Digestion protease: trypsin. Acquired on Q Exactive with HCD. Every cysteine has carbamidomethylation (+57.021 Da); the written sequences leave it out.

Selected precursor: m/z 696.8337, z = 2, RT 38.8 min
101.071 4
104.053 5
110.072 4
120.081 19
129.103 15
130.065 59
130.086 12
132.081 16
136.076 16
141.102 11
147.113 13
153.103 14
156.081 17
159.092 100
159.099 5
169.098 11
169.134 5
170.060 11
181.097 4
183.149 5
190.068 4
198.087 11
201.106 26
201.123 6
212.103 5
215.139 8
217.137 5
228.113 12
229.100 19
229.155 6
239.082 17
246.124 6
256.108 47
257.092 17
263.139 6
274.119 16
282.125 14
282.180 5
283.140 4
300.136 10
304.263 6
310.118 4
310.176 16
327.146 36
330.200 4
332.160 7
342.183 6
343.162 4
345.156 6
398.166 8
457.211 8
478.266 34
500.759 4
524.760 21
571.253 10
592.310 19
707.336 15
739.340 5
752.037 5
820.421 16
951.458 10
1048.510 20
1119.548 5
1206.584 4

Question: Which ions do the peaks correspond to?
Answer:
- y1 +K, 147.11
- y2 +Y, 310.18
- y4 +PA, 478.27
- y5 +N, 592.31
- y6 +D, 707.34
- y7 +I, 820.42
- y8 +M, 951.46
- y9 +P, 1048.51
- y9 2+, 524.76
- y10 +A, 1119.55
- y11 +S, 1206.58
- b2 +WS, 274.12
- b3 +A, 345.16
- y1-H2O, 129.10
- y1-NH3, 130.09
- b2-H2O, 256.11
- b3-H2O, 327.15
- a2, 246.12
- internal AP-CO, 141.10
- internal AP, 169.10
- internal PM-CO, 201.11
- internal NP, 212.10
- internal PM, 229.10
- internal NPA, 283.14
- internal APM, 300.14
- internal PAY, 332.16
- internal PMI, 342.18
- internal IDN, 343.16
- internal DNPA, 398.17
- internal PMID, 457.21
- internal PMIDN, 571.25
- immonium M, 104.05
- immonium Y, 136.08
- immonium W, 159.09

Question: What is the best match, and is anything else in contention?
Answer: WSAPMIDNPAYK, 99%

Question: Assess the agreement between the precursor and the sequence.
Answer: Calc. m/z 696.8345, error -1.1 ppm.

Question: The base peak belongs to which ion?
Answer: The peak at m/z 159.092 is the ion immonium W, which here means the immonium ion of tryptophan.

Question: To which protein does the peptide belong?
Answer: Calnexin (BOX15_Mlig033895g1, A0A267H5K1), residues 390 to 401; number of other genes with the same peptide: 3.